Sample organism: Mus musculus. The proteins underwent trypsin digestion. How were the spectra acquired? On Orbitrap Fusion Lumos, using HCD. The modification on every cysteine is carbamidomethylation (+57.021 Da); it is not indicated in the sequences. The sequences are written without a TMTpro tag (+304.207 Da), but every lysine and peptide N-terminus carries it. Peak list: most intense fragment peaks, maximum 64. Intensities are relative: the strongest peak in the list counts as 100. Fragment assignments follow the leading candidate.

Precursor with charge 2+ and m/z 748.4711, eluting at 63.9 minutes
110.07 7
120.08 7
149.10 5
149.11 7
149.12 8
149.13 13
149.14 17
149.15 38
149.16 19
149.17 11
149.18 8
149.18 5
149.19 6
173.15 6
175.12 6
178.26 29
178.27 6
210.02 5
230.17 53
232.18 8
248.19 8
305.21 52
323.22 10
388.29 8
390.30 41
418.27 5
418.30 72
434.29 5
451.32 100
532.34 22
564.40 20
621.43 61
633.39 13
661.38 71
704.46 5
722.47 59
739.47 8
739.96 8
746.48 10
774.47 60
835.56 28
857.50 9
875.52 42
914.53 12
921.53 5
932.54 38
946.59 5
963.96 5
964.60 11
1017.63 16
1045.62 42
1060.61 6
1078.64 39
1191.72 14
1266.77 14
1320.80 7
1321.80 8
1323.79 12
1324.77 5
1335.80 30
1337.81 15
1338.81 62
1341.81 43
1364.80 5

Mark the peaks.
- y1 +K, 451.32
- y2 +I, 564.40
- y3 +G, 621.43
- y4 +T, 722.47
- y5 +L, 835.56
- y6 +E, 964.60
- y7 +N, 1078.64
- b1 +I, 418.30
- b2 +N, 532.34
- b3 +E, 661.38
- b4 +L, 774.47
- b5 +T, 875.52
- b6 +G, 932.54
- b7 +I, 1045.62
- y1-NH3, 434.29
- y4-H2O, 704.46
- y6-H2O, 946.59
- b5-H2O, 857.50
- b6-H2O, 914.53
- a1, 390.30
- a3, 633.39
- a4, 746.48
- a7, 1017.63
- precursor-H2O++, 739.47
- precursor-NH3++, 739.96
- cleaved tag, 305.21

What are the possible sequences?
INELTGIK, probability 99%